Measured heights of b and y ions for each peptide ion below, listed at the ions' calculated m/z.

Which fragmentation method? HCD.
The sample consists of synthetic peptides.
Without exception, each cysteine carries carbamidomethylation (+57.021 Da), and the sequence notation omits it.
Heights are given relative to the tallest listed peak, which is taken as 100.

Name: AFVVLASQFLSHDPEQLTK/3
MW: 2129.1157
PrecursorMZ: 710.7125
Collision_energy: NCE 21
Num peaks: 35
147.113 2 y1
219.113 53 b2
248.160 1 y2
318.181 47 b3
358.203 1 y6²⁺
361.245 1 y3
417.250 24 b4
484.246 1 y8²⁺
489.303 1 y4
527.762 5 y9²⁺
530.334 17 b5
584.304 4 y10²⁺
601.371 9 b6
618.346 1 y5
657.838 6 y11²⁺
688.403 2 b7
708.370 1 b13²⁺
715.398 7 y6
721.867 8 y12²⁺
765.383 38 y13²⁺
800.902 91 y14²⁺
816.461 1 b8
830.425 1 y7
857.444 100 y15²⁺
885.446 2 b16²⁺
906.978 100 y16²⁺
941.989 1 b17²⁺
956.512 65 y17²⁺
963.530 1 b9
967.484 1 y8
992.512 1 b18²⁺
1030.047 1 y18²⁺
1054.516 1 y9
1076.614 1 b10
1167.600 1 y10

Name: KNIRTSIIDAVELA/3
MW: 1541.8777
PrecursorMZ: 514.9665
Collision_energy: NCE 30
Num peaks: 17
203.139 42 y2
332.182 2 y3
356.229 1 b3
407.251 2 b7²⁺
463.793 4 b8²⁺
521.306 25 b9²⁺
556.825 100 b10²⁺
606.359 72 b11²⁺
613.378 2 b5
670.880 80 b12²⁺
700.410 1 b6
727.422 3 b13²⁺
813.494 3 b7
926.578 3 b8
1041.605 3 b9
1112.642 7 b10
1211.711 1 b11

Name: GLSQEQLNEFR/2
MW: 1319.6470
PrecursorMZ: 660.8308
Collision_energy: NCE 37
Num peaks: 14
171.113 56 b2
175.119 41 y1
258.145 12 b3
322.187 84 y2
386.203 2 b4
451.230 25 y3
515.246 5 b5
565.273 78 y4
643.305 3 b6
678.357 81 y5
806.416 84 y6
935.458 100 y7
1063.517 21 y8
1150.549 39 y9

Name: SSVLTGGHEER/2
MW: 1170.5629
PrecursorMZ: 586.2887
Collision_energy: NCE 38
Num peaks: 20
175.071 17 b2
175.119 22 y1
274.140 21 b3
304.162 12 y2
314.146 4 y5²⁺
342.657 9 y6²⁺
387.224 2 b4
393.180 19 y7²⁺
433.204 7 y3
449.723 8 y8²⁺
488.271 1 b5
499.257 1 y9²⁺
542.773 1 y10²⁺
570.263 7 y4
627.284 13 y5
684.306 65 y6
785.354 100 y7
898.438 50 y8
997.506 7 y9
1084.538 1 y10

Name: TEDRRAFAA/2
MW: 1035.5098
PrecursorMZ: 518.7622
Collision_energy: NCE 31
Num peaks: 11
161.092 14 y2
231.098 7 b2
329.667 6 b5²⁺
346.204 100 y6²⁺
365.186 5 b6²⁺
403.717 74 y7²⁺
438.720 8 b7²⁺
468.238 4 y8²⁺
474.238 13 b8²⁺
502.226 3 b4
535.299 4 y5

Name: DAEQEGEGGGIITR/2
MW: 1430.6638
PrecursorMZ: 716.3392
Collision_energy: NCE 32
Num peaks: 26
175.119 11 y1
187.071 47 b2
276.167 24 y2
316.114 30 b3
389.251 23 y3
430.235 1 y9²⁺
444.173 12 b4
494.757 1 y10²⁺
502.335 5 y4
558.786 2 y11²⁺
559.356 11 y5
573.215 10 b5
616.378 20 y6
623.307 1 y12²⁺
630.237 2 b6
673.399 87 y7
759.279 1 b7
802.442 19 y8
816.301 1 b8
859.463 100 y9
873.322 1 b9
930.344 1 b10
988.506 55 y10
1043.428 1 b11
1116.564 16 y11
1245.607 3 y12

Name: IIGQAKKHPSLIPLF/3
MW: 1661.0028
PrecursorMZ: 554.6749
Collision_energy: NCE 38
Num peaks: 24
166.086 100 y1
227.175 22 b2
279.170 6 y2
284.197 4 b3
376.223 8 y3
412.255 3 b4
438.774 1 b8²⁺
483.293 3 b5
487.301 2 b9²⁺
530.817 25 b10²⁺
587.359 32 b11²⁺
611.388 1 b6
625.885 1 y11²⁺
643.901 40 b12²⁺
692.427 7 b13²⁺
718.425 1 y13²⁺
739.482 2 b7
748.969 2 b14²⁺
786.476 1 y7
876.541 4 b8
973.594 2 b9
1060.626 17 b10
1173.710 3 b11
1286.794 2 b12

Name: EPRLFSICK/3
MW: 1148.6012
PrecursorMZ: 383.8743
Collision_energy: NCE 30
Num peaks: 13
147.113 13 y1
210.617 2 y3²⁺
227.103 1 b2
254.133 2 y4²⁺
307.143 100 y2
322.182 1 b5²⁺
383.204 2 b3
420.228 19 y3
462.260 2 y7²⁺
496.288 1 b4
507.260 56 y4
510.787 5 y8²⁺
654.328 6 y5

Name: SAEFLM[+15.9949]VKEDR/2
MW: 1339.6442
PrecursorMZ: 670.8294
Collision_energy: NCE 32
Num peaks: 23
159.076 76 b2
175.119 52 y1
288.119 100 b3
290.146 45 y2
323.680 1 y5²⁺
397.197 16 y6²⁺
419.188 31 y3
435.187 35 b4
453.739 25 y7²⁺
527.273 55 y8²⁺
547.283 62 y4
548.271 21 b5
591.795 39 y9²⁺
627.313 15 y10²⁺
646.352 68 y5
695.307 7 b6
793.387 65 y6
794.375 21 b7
906.471 47 y7
1051.513 4 b9
1053.540 30 y8
1166.540 5 b10
1182.582 15 y9